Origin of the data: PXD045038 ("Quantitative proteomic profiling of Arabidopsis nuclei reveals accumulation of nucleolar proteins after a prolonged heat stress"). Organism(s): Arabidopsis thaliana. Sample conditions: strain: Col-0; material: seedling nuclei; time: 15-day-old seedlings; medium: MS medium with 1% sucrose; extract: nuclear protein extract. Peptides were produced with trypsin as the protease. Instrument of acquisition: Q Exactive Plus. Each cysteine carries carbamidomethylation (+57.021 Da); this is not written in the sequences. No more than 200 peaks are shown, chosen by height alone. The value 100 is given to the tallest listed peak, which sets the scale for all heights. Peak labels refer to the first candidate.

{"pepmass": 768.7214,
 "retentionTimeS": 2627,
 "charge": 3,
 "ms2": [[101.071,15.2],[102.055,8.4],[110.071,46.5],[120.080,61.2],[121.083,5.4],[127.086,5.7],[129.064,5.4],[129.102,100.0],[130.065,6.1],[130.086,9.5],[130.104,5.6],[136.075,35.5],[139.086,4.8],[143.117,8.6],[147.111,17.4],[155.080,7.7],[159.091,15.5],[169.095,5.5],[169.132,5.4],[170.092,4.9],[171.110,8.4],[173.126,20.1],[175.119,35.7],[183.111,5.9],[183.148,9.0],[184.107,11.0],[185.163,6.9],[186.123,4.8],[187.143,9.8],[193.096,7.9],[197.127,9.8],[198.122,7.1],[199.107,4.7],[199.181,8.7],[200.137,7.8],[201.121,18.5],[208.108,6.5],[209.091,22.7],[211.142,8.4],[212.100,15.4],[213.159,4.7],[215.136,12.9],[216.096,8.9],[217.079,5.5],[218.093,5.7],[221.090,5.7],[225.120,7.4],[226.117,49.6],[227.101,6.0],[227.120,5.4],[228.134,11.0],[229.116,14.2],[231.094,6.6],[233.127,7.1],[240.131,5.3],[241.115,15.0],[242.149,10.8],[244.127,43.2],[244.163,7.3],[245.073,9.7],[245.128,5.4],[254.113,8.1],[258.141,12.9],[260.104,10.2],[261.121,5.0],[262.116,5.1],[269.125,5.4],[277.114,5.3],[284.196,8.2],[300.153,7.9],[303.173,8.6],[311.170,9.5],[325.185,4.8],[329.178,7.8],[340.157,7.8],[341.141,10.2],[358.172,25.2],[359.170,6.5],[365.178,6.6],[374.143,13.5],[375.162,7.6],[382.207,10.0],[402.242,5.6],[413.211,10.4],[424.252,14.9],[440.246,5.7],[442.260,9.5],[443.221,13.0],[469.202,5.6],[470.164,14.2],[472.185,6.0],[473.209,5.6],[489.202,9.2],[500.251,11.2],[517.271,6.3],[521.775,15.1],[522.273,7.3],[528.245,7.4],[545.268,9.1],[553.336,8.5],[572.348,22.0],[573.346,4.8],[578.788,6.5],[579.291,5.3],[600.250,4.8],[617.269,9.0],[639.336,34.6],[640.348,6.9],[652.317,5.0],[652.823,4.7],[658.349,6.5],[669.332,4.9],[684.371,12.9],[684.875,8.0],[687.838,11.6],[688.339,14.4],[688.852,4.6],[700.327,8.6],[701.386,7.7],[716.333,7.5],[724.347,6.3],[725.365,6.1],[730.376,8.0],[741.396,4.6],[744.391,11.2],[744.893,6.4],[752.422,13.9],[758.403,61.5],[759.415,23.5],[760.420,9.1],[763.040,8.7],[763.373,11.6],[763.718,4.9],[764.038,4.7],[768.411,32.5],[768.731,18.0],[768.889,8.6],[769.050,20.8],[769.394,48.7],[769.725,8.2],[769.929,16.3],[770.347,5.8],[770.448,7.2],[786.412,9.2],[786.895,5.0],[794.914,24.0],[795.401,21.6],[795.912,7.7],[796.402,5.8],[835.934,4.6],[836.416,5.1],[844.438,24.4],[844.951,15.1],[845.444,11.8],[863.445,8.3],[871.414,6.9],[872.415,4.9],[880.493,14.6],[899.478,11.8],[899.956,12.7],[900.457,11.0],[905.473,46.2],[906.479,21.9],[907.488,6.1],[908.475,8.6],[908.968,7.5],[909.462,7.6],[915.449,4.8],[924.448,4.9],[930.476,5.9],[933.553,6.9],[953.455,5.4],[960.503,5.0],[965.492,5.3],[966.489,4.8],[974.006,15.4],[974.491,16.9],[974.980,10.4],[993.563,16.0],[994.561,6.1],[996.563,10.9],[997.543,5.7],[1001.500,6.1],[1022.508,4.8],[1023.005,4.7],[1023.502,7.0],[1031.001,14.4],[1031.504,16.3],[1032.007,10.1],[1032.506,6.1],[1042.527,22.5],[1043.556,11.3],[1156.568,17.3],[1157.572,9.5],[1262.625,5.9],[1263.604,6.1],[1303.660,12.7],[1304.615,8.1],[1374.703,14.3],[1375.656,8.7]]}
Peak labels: 101.071 -> immonium Q, 102.055 -> immonium E, 110.071 -> immonium H, 120.080 -> immonium F, 121.083 -> immonium F+i, 143.117 -> int(GL-CO), 171.110 -> int(GL), 173.126 -> int(VT-CO), 175.119 -> y1, 183.111 -> int(VT-H2O), 185.163 -> int(LV-CO), 187.143 -> int(TI-CO), 197.127 -> int(TI-H2O), 200.137 -> int(QV-CO), 201.121 -> int(VT), 213.159 -> int(LV), 215.136 -> int(TI), 226.117 -> b2-H2O, 227.101 -> b2-NH3, 227.120 -> b2-H2O+i, 228.134 -> int(QV), 244.127 -> b2, 245.128 -> b2+i, 260.104 -> int(MQ), 262.116 -> int(FN), 300.153 -> int(EGL), 303.173 -> y2, 311.170 -> int(QVT-H2O), 329.178 -> int(QVT), 340.157 -> b3-H2O, 341.141 -> b3-NH3, 358.172 -> b3, 359.170 -> int(MQV), 374.143 -> int(NMQ), 402.242 -> y3, 442.260 -> int(QVTI), 472.185 -> b4-NH3, 489.202 -> b4, 521.775 -> y9^2, 522.273 -> y9^2+i, 572.348 -> y5, 578.788 -> y10^2, 579.291 -> y10^2+i, 600.250 -> b5-NH3, 617.269 -> b5, 652.317 -> y11^2, 652.823 -> y11^2+i, 684.371 -> y6-NH3, 687.838 -> y12^2, 688.339 -> a6, 700.327 -> b12^2, 701.386 -> y6, 716.333 -> b6, 730.376 -> y19^3, 741.396 -> y7-NH3, 744.391 -> y13^2, 744.893 -> y13^2+i, 758.403 -> y7, 763.040 -> precursor-NH3^3, 763.373 -> precursor-NH3^3+i, 786.412 -> y14-NH3^2, 794.914 -> y14^2, 835.934 -> y15-NH3^2, 844.438 -> y15^2, 899.478 -> y16-H2O^2, 899.956 -> y16-NH3^2, 900.457 -> y16-NH3^2+i, 905.473 -> y8, 906.479 -> y8+i, 907.488 -> y8+2i, 908.475 -> y16^2, 930.476 -> b8, 965.492 -> y17-NH3^2, 974.006 -> y17^2, 1001.500 -> b9, 1022.508 -> y18-NH3^2, 1023.005 -> y18-NH3^2+i, 1023.502 -> y18-NH3^2+2i, 1031.001 -> y18^2, 1031.504 -> y18^2+i, 1032.007 -> y18^2+2i, 1032.506 -> y18^2+3i, 1042.527 -> y9, 1156.568 -> y10, 1157.572 -> y10+i, 1262.625 -> b11, 1303.660 -> y11, 1374.703 -> y12
Possible identities: {"DKNMQVTIAFNHFGEGLVQR": "99%"}
Elemental formula: C101H158N30O30S
Error: -2.5 ppm
Share of listed intensity explained: 49%
Neutral mass: 2303.142 Da